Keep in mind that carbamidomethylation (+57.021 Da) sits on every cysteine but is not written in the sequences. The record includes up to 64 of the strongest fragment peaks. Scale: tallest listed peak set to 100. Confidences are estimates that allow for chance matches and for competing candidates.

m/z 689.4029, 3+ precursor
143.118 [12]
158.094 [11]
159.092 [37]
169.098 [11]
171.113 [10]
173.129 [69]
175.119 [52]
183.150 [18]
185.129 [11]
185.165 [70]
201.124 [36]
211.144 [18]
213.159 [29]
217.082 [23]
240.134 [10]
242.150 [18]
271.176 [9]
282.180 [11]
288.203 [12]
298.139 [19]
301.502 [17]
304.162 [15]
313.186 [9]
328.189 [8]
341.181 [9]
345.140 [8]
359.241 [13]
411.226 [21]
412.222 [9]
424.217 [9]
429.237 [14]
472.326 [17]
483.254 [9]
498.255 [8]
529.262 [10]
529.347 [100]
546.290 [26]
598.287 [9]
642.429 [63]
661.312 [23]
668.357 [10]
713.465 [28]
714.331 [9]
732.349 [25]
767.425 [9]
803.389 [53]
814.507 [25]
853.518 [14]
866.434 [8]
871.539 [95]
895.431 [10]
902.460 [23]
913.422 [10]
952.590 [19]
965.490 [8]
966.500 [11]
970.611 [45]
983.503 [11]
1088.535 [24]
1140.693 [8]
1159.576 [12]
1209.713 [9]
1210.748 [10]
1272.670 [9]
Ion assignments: y(1) = 175.12, y(2) = 288.20, y(3) = 359.24, y(4) = 472.33, y(5) = 529.35, y(6) = 642.43, y(7) = 713.47, y(8) = 814.51, y(9) = 871.54, y(10) = 970.61, y(12) = 1140.69, b(2) = 213.16, b(3) = 328.19, b(4) = 429.24, b(10) = 983.50, y(1)-NH3 = 158.09, y(2)-NH3 = 271.18, y(9)-H2O = 853.52, y(10)-H2O = 952.59, y(13)-H2O = 1209.71, b(4)-H2O = 411.23, b(10)-H2O = 965.49, a(2) = 185.17, int GI-CO = 143.12, int GI = 171.11, int PL-CO = 183.15, int LA = 185.13, int PL = 211.14, int DT = 217.08, int AIG = 242.15, int PLA = 282.18, int AESG = 345.14, int PLAES = 498.26
Likeliest peptide: VIDTPLAESGIVGTAIGLALR 0.99
Modifications: none
Formula: C92H160N24O29
Precursor mass error: +4.1 ppm
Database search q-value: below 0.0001
Protein: 3-methyl-2-oxobutanoate dehydrogenase (2-methylpropanoyl-transferring) (OGH68_18970, A0ABY6I8M9)
Residues: 55-75
Organism: Streptomyces peucetius
Order not fixed by the main ion series: V1-I2, P5-S9

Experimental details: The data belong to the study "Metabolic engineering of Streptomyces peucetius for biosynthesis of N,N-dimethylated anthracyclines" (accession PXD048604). Taxonomy: Streptomyces peucetius subsp. caesius. The enzyme used for digestion was trypsin. Mass spectrometer Q Exactive HF, fragmentation HCD.